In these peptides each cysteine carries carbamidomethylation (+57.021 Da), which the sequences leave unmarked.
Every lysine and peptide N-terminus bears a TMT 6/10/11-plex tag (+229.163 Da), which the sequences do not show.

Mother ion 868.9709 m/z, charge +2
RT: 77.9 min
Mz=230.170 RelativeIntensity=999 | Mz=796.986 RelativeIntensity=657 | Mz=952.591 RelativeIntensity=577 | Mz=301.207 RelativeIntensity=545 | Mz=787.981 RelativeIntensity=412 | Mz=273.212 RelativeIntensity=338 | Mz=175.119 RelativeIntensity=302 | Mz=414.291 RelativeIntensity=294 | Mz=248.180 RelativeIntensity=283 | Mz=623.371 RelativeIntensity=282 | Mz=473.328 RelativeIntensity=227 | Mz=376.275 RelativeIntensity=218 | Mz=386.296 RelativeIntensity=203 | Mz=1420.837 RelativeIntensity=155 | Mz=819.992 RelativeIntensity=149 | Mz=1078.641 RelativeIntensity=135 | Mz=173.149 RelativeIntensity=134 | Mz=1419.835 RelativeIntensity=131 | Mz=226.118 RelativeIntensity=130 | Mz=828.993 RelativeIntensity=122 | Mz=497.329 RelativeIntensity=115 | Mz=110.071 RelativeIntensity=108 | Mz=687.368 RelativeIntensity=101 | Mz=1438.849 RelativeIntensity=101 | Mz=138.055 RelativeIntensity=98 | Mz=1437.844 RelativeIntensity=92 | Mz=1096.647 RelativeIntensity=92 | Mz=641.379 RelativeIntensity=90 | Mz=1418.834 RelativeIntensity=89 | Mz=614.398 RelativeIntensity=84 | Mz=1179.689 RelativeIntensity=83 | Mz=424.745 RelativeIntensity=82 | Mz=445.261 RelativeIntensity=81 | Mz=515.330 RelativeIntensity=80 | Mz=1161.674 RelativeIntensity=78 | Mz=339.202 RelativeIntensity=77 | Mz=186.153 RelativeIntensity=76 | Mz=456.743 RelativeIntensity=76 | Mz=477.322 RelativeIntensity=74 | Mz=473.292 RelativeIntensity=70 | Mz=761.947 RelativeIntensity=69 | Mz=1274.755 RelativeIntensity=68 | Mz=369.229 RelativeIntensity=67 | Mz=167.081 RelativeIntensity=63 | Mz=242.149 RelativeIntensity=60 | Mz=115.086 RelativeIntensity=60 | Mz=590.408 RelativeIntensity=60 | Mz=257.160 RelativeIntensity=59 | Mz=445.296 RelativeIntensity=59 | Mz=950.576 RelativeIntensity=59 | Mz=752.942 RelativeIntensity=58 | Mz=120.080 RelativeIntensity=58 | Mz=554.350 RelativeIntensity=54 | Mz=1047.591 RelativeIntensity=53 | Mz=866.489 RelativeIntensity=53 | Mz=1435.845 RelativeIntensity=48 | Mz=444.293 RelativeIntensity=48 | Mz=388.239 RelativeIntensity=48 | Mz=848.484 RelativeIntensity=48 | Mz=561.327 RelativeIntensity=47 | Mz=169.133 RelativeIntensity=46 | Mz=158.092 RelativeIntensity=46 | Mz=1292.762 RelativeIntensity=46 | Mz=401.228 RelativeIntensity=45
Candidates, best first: {"ALM(ox)GS(ph)PQLVAAVVR": 0.99}
Formula: C70[13C]4H131N19[15N]O23PS | Calculated mass: 1735.9259 Da | Explained intensity: 44% | Bonds covered: 8 of 13 | From protein: Junction plakoglobin (JUP, P14923) | Residues the ladder does not order: G4-S5, P6-L8, A11-V13
Ion assignments:
175.119: y1
444.293: y4
515.330: y5
614.398: y6
952.591: y9
301.207: b1
414.291: b2
561.327: b3
158.092: y1-NH3
257.160: y2-NH3
1078.641: y11-H3PO4
497.329: b3-CH4SO
554.350: b4-CH4SO
687.368: b5-H3PO4
273.212: a1
386.296: a2
242.149: int(VAA)
339.202: int(PQL)
230.170: whole tag

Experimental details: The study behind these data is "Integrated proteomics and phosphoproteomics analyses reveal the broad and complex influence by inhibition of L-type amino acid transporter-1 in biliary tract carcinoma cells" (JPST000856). The sample was prepared from Homo sapiens. Four biliary tract cancer cell lines were treated with the LAT1-specific inhibitor JPH203 to examine changes in protein expression and phosphorylation signalling. Treated and control samples of each cell line were labelled with tandem mass tags and analysed as whole proteome and as IMAC-enriched phosphoproteome, each labelled set split into several fractions. Enzyme: trypsin. What were the spectra measured on? Q Exactive.